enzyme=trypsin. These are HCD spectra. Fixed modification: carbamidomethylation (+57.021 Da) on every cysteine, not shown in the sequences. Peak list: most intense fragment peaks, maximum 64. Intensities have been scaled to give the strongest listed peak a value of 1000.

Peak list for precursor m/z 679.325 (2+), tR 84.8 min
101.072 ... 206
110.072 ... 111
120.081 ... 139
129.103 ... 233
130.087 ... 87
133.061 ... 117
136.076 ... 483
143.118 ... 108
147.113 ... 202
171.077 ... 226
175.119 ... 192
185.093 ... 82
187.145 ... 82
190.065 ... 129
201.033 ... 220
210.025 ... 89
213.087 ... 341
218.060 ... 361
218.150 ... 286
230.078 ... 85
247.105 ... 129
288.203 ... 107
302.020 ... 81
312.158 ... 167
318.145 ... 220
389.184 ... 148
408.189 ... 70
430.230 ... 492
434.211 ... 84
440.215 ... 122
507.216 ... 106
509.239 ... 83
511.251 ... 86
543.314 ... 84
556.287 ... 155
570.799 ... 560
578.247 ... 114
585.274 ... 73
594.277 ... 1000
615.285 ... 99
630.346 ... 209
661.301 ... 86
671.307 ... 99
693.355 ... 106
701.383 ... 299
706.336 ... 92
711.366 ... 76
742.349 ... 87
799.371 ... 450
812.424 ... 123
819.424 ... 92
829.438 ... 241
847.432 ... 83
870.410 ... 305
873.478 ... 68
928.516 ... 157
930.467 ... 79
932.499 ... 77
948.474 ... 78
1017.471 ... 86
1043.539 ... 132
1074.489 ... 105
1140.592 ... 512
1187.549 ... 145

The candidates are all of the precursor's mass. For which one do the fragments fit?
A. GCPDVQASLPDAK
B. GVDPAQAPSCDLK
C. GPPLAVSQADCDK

Choice A, GCPDVQASLPDAK. Matched b and y ions stand at 12 for A, 2 for B and 1 for C.

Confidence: 0.99
Fragment assignments:
570.799 → y11^2
1140.592 → y11
430.230 → y4
218.060 → b2
701.383 → y7
218.150 → y2
829.438 → y8
129.103 → y1-H2O
630.346 → y6
101.072 → immonium Q
147.113 → y1
312.158 → internal PDV
928.516 → y9
1043.539 → y10
190.065 → a2
440.215 → internal PDVQ
130.087 → y1-NH3
511.251 → internal PDVQA
543.314 → y5